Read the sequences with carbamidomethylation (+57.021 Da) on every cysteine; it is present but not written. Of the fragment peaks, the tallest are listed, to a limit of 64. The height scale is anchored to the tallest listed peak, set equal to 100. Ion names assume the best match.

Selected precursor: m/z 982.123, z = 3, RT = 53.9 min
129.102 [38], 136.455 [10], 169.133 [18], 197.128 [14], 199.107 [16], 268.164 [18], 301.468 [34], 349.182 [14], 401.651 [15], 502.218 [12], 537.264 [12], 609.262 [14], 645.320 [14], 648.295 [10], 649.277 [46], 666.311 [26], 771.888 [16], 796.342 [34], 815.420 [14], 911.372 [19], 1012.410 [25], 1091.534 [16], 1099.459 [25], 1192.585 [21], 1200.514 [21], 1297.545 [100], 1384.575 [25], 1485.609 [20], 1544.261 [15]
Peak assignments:
  169.133 internal PV-CO
  197.128 internal PV
  199.107 internal TP
  268.164 internal PVA
  349.182 y3
  537.264 b5
  645.320 b12++
  648.295 b6-H2O
  649.277 y13++
  666.311 b6
  771.888 b15-H2O++
  796.342 y8
  815.420 b16-H2O++
  911.372 y9
  1012.410 y10
  1091.534 b10
  1099.459 y11
  1192.585 b11
  1200.514 y12
  1297.545 y13
  1384.575 y14
  1485.609 y15
Peptide: (-17.03)-QEKPAEKPAETPVATSPTSTDSTSGDSSR, 99%
Mods: cyclisation to pyroglutamate on the N-terminus
Chemical formula: C120H194N34O52
Theoretical neutral mass: 2943.3581 Da
Intensity explained: 79%
Backbone bonds with an ion: 14 of 28
Neutral mass: 2943.347 Da

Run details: Taxonomy: Sus scrofa domesticus. Peptides were generated by digestion with trypsin. The spectra come from Q Exactive HF, and fragmentation was by HCD.